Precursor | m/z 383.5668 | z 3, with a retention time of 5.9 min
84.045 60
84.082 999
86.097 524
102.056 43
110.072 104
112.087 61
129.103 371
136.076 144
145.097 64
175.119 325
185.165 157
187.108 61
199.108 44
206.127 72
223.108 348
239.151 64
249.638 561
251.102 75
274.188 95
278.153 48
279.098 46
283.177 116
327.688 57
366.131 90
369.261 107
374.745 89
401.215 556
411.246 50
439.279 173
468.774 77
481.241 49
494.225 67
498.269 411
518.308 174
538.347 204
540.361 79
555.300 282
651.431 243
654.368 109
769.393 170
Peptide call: LVRPGKPPER
ID confidence: 99%
Chemical formula: C51H89N17O13
Backbone bonds with an ion: 6 of 9
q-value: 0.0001
Source protein: Polyketide synthase (MXAN_4297, Q1D4F1)
Neutral mass: 1147.679 Da
Order taken from the database: P4-K6, P8-E9
What each peak is: immonium E-H2O at 84.045, immonium K-NH3 at 84.082, immonium L/I at 86.097, immonium E at 102.056, immonium R-NH3 at 112.087, y1 at 175.119, a2 at 185.165, y4^2+ at 249.638, internal-PGK at 283.177, b3 at 369.261, b7^2+ at 374.745, y3 at 401.215, internal-RPGK at 439.279, y8^2+ at 468.774, y4-NH3 at 481.241, y4 at 498.269, y9^2+ at 518.308, b6 at 651.431

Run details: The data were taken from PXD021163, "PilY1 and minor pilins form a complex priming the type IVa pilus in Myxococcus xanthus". The sample under study is from Myxococcus xanthus DK 1622. Experimental condition: strain: DK1622 derivative. Proteolysis was carried out with trypsin. Instrument of acquisition: Q Exactive.